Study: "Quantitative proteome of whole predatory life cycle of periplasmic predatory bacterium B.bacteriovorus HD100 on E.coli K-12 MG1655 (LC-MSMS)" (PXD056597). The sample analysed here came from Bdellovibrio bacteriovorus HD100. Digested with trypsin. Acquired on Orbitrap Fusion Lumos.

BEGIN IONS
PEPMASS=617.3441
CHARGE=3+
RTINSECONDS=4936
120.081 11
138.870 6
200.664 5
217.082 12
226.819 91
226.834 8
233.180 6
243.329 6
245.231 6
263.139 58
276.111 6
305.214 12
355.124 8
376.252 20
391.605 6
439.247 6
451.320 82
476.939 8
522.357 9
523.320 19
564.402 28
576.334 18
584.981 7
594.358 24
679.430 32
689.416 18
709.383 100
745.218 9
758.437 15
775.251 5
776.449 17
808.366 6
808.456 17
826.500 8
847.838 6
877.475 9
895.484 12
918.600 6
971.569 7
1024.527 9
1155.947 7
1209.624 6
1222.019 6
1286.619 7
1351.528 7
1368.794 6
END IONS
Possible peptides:
1. [TMTpro]-AFADVSEFDIK[TMTpro]: very strong, 99%
Modifications: a TMTpro tag on the N-terminus and a TMTpro tag on K11; Theoretical neutral mass: 1849.0119 Da; Explained intensity: 52%; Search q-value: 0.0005; Source protein: Uncharacterized protein (Bd1148, Q6MNT8); Protein positions: 48-58; Species: Bdellovibrio bacteriovorus; Residues whose order the peaks leave open: none
Fragment assignments: 451.32 is y1, 564.40 is y2, 679.43 is y3, 826.50 is y4, 376.25 is b1, 523.32 is b2, 594.36 is b3, 709.38 is b4, 808.46 is b5, 895.48 is b6, 1024.53 is b7, 1286.62 is b9, 877.48 is b6-H2O, 217.08 is SE internal, 120.08 is imm(F), 305.21 is tag ion